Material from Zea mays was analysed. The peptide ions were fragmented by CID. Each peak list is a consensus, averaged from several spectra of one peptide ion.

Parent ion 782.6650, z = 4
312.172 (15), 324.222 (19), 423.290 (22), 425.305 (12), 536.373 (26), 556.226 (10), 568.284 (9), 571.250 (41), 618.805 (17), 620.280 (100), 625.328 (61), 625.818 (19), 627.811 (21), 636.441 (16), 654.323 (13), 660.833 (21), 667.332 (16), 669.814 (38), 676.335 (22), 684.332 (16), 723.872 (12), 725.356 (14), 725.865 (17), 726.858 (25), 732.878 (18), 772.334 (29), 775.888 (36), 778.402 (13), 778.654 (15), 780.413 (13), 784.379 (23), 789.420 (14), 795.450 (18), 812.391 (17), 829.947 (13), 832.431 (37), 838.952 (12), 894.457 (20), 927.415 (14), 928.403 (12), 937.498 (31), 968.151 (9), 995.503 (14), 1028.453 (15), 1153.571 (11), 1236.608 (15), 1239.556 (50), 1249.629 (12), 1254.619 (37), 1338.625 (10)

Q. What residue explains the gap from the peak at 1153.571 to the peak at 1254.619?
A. gap=101.048; residue=threonine (T); residue mass=101.048

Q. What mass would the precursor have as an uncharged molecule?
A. Mass (neutral) 3126.631 Da, computed as (m/z − 1.00728) × 4.

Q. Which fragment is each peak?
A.
ion	m/z
y2	312.172
internal PIL	324.222
internal PILV	423.290
internal LVIV	425.305
internal PILVI	536.373
internal PNTDQ	556.226
b12-H2O(2+)	568.284
y5	571.250
b13-H2O(2+)	618.805
y11(2+)	620.280
y17(3+)	625.328
b13(2+)	627.811
y12(2+)	669.814
b14(2+)	676.335
y6	684.332
b15-H2O(2+)	723.872
b15(2+)	732.878
y14(2+)	775.888
y22(3+)	778.402
b16-H2O(2+)	780.413
b16(2+)	789.420
y7	812.391
b17-H2O(2+)	829.947
y15(2+)	832.431
b17(2+)	838.952
b9	894.457
y8	927.415
y8+i	928.403
y17(2+)	937.498
b10	995.503
y9	1028.453
b12	1153.571
b13-H2O	1236.608
y11	1239.556
b13	1254.619
y12	1338.625

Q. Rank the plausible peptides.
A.
  ILSGTHEGVTTGTPILVIVPNTDQIGSDHR (secure, 99%)

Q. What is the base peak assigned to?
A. m/z 620.280 is assigned as y11(2+), that is, the last 11 residues (PNTDQIGSDHR), charge 2+.

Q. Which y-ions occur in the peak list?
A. y2, y5, y6, y7, y8, y9, y11, y12, y14, y15, y17 and y22.

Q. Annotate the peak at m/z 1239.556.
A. Peak at m/z 1239.556, assigned y11: the last 11 residues (PNTDQIGSDHR), charge 1+.